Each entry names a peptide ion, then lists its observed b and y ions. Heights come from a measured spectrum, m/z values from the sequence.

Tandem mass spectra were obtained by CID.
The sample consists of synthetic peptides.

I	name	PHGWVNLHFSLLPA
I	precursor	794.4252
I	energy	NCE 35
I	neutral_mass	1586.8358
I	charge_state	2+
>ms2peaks
(701.375; 100.0) b12++
(1401.743; 22.0) b12+
(644.833; 20.0) b11++
(749.901; 9.0) b13++
(691.331; 4.0) b6+
(588.291; 3.0) b10++
(677.369; 3.0) y12++
(1288.659; 3.0) b11+
(1353.731; 3.0) y12+
(544.775; 2.0) b9++
(784.435; 2.0) y7+
(941.474; 2.0) b8+
(1088.542; 2.0) b9+
(300.192; 1.0) y3+
(577.288; 1.0) b5+
(804.415; 1.0) b7+
(1011.562; 1.0) y9+
(1110.631; 1.0) y10+

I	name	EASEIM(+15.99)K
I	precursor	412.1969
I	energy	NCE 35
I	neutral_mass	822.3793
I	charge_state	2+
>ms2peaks
(294.148; 100.0) y2+
(312.157; 85.7) y5++
(147.113; 57.1) y1+
(407.232; 42.8) y3+
(536.275; 42.8) y4+
(530.246; 28.6) b5+
(623.307; 28.6) y5+
(201.087; 14.3) b2+

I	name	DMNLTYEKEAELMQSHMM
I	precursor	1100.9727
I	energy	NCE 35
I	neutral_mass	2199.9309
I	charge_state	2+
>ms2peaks
(1026.447; 100.0) b17++
(960.927; 70.0) b16++
(1043.459; 56.0) y17++
(764.289; 42.0) y6+
(877.373; 40.0) y7+
(1334.590; 37.0) y11+
(1077.453; 34.0) y9+
(1206.495; 33.0) y10+
(1324.573; 30.0) b11+
(1463.633; 27.0) y12+
(1626.696; 25.0) y13+
(1006.415; 23.0) y8+
(977.939; 21.0) y16++
(1124.493; 21.0) b9+
(1437.657; 20.0) b12+
(633.248; 17.0) y5+
(1195.530; 17.0) b10+
(1568.697; 17.0) b13+
(1696.756; 16.0) b14+
(1727.744; 16.0) y14+
(505.190; 15.0) y4+
(864.375; 15.0) y14++
(418.158; 13.0) y3+
(1783.788; 13.0) b15+
(867.355; 12.0) b7+
(920.918; 12.0) y15++
(575.249; 8.0) b5+
(474.202; 7.0) b4+
(361.118; 6.0) b3+
(995.450; 6.0) b8+
(719.332; 5.0) b12++
(813.852; 5.0) y13++
(892.398; 5.0) b15++
(738.313; 4.0) b6+
(539.230; 3.0) y9++
(598.269; 2.0) b10++
(662.790; 2.0) b11++
(732.320; 2.0) y12++
(784.852; 1.0) b13++

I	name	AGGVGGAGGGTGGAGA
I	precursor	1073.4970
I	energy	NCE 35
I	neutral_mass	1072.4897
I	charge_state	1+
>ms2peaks
(789.349; 100.0) y12+
(927.428; 82.6) b14+
(945.438; 58.7) y14+
(604.269; 41.3) y9+
(984.449; 32.6) b15+
(732.327; 23.9) y11+
(675.306; 17.4) y10+
(742.348; 17.4) b11+
(547.247; 13.0) y8+
(856.391; 13.0) b13+
(888.417; 13.0) y13+
(799.369; 10.9) b12+
(1002.460; 8.7) y15+
(490.226; 4.3) y7+
(584.279; 4.3) b9+
(641.300; 4.3) b10+

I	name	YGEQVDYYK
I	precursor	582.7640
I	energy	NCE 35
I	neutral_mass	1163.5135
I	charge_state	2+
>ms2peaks
(687.335; 100.0) y5+
(815.393; 92.0) y6+
(473.239; 81.0) y3+
(1001.457; 73.0) y8+
(588.266; 57.0) y4+
(944.436; 48.0) y7+
(221.092; 43.0) b2+
(350.135; 38.0) b3+
(310.176; 35.0) y2+
(478.193; 33.0) b4+
(692.289; 29.0) b6+
(1018.415; 16.0) b8+
(855.352; 15.0) b7+
(408.200; 2.0) y6++
(501.232; 1.0) y8++

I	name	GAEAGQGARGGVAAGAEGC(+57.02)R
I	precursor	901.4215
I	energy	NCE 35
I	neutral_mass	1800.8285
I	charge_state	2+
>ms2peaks
(772.871; 100.0) y17++
(1410.672; 30.0) b17+
(1004.458; 28.0) y11+
(392.171; 21.0) y3+
(798.385; 14.0) b9+
(1153.571; 14.0) b14+
(720.309; 12.0) y7+
(791.346; 11.0) y8+
(649.272; 10.0) y6+
(837.392; 8.0) y18++
(1082.534; 8.0) b13+
(947.436; 7.0) y10+
(1011.497; 6.0) b12+
(1210.592; 6.0) b15+
(1281.629; 6.0) b16+
(592.251; 4.0) y5+
(616.302; 4.0) y13++
(737.352; 4.0) y16++
(872.911; 4.0) y19++
(1627.724; 4.0) b19+
(521.214; 3.0) y4+
(855.407; 3.0) b10+
(890.415; 3.0) y9+
(644.812; 2.0) y14++
(708.842; 2.0) y15++
(1467.693; 2.0) b18+
(329.146; 1.0) b4+
(386.167; 1.0) b5+
(642.284; 1.0) b8+
(912.428; 1.0) b11+

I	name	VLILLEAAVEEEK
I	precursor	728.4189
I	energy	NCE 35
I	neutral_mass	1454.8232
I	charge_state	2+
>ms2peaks
(534.241; 100.0) y4+
(904.426; 98.0) y8+
(922.597; 94.0) b9+
(704.346; 79.0) y6+
(633.309; 78.0) y5+
(823.529; 74.0) b8+
(775.383; 65.0) y7+
(1051.640; 60.0) b10+
(1017.510; 58.0) y9+
(681.455; 41.0) b6+
(752.492; 40.0) b7+
(1130.594; 39.0) y10+
(405.198; 38.0) y3+
(552.412; 37.0) b5+
(439.328; 33.0) b4+
(1243.678; 26.0) y11+
(326.244; 22.0) b3+
(622.343; 17.0) y11++
(1309.725; 15.0) b12+
(1180.682; 12.0) b11+
(276.155; 6.0) y2+
(213.160; 4.0) b2+
(388.195; 3.0) y7++
(565.801; 1.0) y10++
(678.885; 1.0) y12++

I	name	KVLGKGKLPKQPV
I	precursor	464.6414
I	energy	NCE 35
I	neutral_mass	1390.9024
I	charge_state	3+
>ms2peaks
(632.411; 100.0) y12++
(589.393; 71.0) b11++
(583.393; 65.0) b6+
(412.789; 32.0) b8++
(215.139; 31.0) y2+
(568.345; 30.0) y5+
(525.363; 28.0) b10++
(526.371; 14.0) b5+
(356.247; 11.0) b7++
(284.676; 9.0) y5++
(405.266; 9.0) y7++
(681.429; 7.0) y6+
(433.777; 6.0) y8++
(341.255; 4.0) b3+
(343.198; 4.0) y3+
(711.488; 4.0) b7+
(228.171; 3.0) b2+
(398.276; 3.0) b4+
(637.919; 3.0) b12++
(824.572; 2.0) b8+
(1049.719; 2.0) b10+
(866.546; 1.0) y8+

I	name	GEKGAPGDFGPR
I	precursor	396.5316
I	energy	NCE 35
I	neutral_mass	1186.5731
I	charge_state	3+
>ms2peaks
(329.193; 100.0) y3+
(356.667; 83.0) b8++
(238.634; 59.0) y4++
(430.201; 56.0) b9++
(476.262; 51.0) y4+
(443.225; 39.0) b5+
(712.326; 34.0) b8+
(272.172; 32.0) y2+
(373.185; 30.0) y7++
(270.642; 25.0) b6++
(501.262; 18.0) y10++
(296.148; 16.0) y5++
(458.712; 14.0) b10++
(597.299; 12.0) b7+
(299.153; 9.0) b7++
(591.289; 7.0) y5+
(187.071; 6.0) b2+
(648.310; 6.0) y6+
(175.119; 1.0) y1+
(315.166; 1.0) b3+
(372.188; 1.0) b4+
(437.214; 1.0) y9++

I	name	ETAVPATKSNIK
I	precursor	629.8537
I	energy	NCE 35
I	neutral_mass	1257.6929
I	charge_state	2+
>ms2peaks
(858.504; 100.0) y8+
(429.756; 16.0) y8++
(302.135; 10.0) b3+
(401.203; 8.0) b4+
(479.290; 5.0) y9++
(514.809; 5.0) y10++
(565.332; 4.0) y11++
(957.573; 3.0) y9+
(461.272; 2.0) y4+
(589.367; 2.0) y5+
(690.414; 2.0) y6+
(761.452; 2.0) y7+
(1028.610; 2.0) y10+
(1112.595; 2.0) b11+
(374.240; 1.0) y3+

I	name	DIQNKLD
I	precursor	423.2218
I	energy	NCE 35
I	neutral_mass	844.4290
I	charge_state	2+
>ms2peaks
(617.325; 100.0) y5+
(712.399; 62.0) b6+
(229.118; 42.0) b2+
(489.267; 39.0) y4+
(357.177; 32.0) b3+
(599.315; 27.0) b5+
(309.166; 24.0) y5++
(134.045; 19.0) y1+
(300.161; 9.0) b5++
(247.129; 6.0) y2+
(365.708; 5.0) y6++
(375.224; 5.0) y3+
(471.220; 4.0) b4+

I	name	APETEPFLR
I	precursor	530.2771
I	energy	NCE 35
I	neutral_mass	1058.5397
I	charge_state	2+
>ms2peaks
(494.759; 100.0) y8++
(762.414; 35.0) y6+
(891.457; 27.0) y7+
(661.367; 17.0) y5+
(532.324; 9.0) y4+
(298.140; 8.0) b3+
(169.097; 5.0) b2+
(266.666; 5.0) y4++
(175.119; 4.0) y1+
(399.187; 4.0) b4+
(288.203; 3.0) y2+
(381.711; 3.0) y6++
(435.271; 3.0) y3+
(885.435; 2.0) b8+

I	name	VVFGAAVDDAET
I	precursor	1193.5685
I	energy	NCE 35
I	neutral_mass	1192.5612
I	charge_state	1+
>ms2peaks
(1074.510; 100.0) b11+
(945.468; 31.0) b10+
(995.432; 18.0) y10+
(644.377; 17.0) b7+
(874.430; 11.0) b9+
(545.308; 10.0) b6+
(759.404; 8.0) b8+
(848.363; 5.0) y9+
(649.268; 2.0) y6+
(720.305; 2.0) y7+
(791.342; 1.0) y8+

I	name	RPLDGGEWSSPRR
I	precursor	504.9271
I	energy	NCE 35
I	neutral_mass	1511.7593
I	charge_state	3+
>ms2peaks
(482.272; 100.0) b4+
(678.836; 93.4) y12++
(394.712; 87.9) y6++
(456.222; 85.7) b8++
(516.255; 85.7) y9++
(725.358; 73.6) b7+
(487.744; 41.7) y8++
(591.781; 36.3) b11++
(669.831; 23.1) b12++
(175.119; 20.9) y1+
(270.150; 18.7) b5++
(573.768; 16.5) y10++
(367.245; 15.4) b3+
(428.273; 15.4) y3+
(602.337; 13.2) y5+
(630.310; 11.0) y11++
(596.315; 8.8) b6+
(254.161; 7.7) b2+
(258.156; 6.6) y4++
(499.738; 6.6) b9++
(515.305; 6.6) y4+
(301.672; 5.5) y5++
(459.233; 5.5) y7++
(911.437; 5.5) b8+
(214.640; 4.4) y3++
(539.294; 4.4) b5+
(331.220; 3.3) y2+
(363.182; 3.3) b7++
(543.254; 3.3) b10++
(298.661; 2.2) b6++
(788.416; 2.2) y6+
(1031.502; 2.2) y9+
(1085.501; 2.2) b10+
(998.469; 1.1) b9+
(1182.554; 1.1) b11+